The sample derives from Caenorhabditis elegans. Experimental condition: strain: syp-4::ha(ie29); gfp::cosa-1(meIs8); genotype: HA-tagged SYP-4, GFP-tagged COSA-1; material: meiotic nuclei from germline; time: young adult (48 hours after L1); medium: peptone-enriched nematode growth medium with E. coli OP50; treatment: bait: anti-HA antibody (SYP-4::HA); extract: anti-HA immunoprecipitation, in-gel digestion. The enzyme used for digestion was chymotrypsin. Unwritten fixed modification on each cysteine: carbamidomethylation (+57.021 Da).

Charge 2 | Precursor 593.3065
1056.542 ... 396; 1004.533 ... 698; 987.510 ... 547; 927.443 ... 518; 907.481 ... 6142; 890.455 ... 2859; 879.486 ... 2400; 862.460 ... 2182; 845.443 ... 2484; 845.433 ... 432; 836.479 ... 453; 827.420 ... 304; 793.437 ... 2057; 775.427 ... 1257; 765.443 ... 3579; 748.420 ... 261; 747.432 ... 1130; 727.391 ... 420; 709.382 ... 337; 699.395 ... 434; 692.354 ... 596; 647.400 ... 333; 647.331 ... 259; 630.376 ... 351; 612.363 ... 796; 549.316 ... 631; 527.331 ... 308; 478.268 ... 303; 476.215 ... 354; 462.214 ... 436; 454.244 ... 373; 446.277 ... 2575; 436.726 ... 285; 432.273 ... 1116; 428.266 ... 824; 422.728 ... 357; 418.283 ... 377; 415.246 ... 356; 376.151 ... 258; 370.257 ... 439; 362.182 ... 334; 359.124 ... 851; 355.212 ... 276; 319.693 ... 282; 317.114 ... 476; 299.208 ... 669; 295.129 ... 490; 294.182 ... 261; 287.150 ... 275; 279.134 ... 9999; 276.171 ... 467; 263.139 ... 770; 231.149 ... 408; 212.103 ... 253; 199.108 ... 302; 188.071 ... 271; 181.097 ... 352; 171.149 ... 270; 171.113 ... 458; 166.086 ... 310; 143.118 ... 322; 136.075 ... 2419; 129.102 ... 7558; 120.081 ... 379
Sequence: RFKPTYNPY
Estimated confidence: 99%
Runners-up: none
PTMs: none
Formula: C57H80N14O14
Precursor mass error: +0.5 ppm
Share of listed intensity explained: 55%
Cleavages seen: 5 of 8
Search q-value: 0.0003
Protein: phenylalanine--tRNA ligase (fars-1, Q9GYS8)
Location: 459-467
Precursor neutral mass: 1184.598 Da
Order not fixed by the main ion series: R1-K3, P4-T5
Peaks accounted for:
1056.542 ... 396 unknown; 1004.533 ... 698 b8; 987.510 ... 547 b8-NH3; 927.443 ... 518 unknown; 907.481 ... 6142 b7; 890.455 ... 2859 b7-NH3; 879.486 ... 2400 a7; 862.460 ... 2182 unknown; 845.443 ... 2484 unknown; 845.433 ... 432 unknown; 836.479 ... 453 unknown; 827.420 ... 304 unknown; 793.437 ... 2057 b6; 775.427 ... 1257 b6-H2O; 765.443 ... 3579 a6; 748.420 ... 261 unknown; 747.432 ... 1130 unknown; 727.391 ... 420 unknown; 709.382 ... 337 unknown; 699.395 ... 434 unknown; 692.354 ... 596 unknown; 647.400 ... 333 unknown; 647.331 ... 259 unknown; 630.376 ... 351 b5; 612.363 ... 796 b5-H2O; 549.316 ... 631 unknown; 527.331 ... 308 unknown; 478.268 ... 303 unknown; 476.215 ... 354 int PTYN; 462.214 ... 436 unknown; 454.244 ... 373 b7^2; 446.277 ... 2575 unknown; 436.726 ... 285 unknown; 432.273 ... 1116 b3; 428.266 ... 824 unknown; 422.728 ... 357 unknown; 418.283 ... 377 unknown; 415.246 ... 356 b3-NH3; 376.151 ... 258 y3-NH3; 370.257 ... 439 unknown; 362.182 ... 334 unknown; 359.124 ... 851 unknown; 355.212 ... 276 unknown; 319.693 ... 282 unknown; 317.114 ... 476 unknown; 299.208 ... 669 unknown; 295.129 ... 490 unknown; 294.182 ... 261 unknown; 287.150 ... 275 b2-NH3; 279.134 ... 9999 y2; 276.171 ... 467 int FK; 263.139 ... 770 unknown; 231.149 ... 408 unknown; 212.103 ... 253 int NP; 199.108 ... 302 int PT; 188.071 ... 271 unknown; 181.097 ... 352 int PT-H2O; 171.149 ... 270 unknown; 171.113 ... 458 int PT-CO; 166.086 ... 310 unknown; 143.118 ... 322 unknown; 136.075 ... 2419 Imm-Y; 129.102 ... 7558 unknown; 120.081 ... 379 Imm-F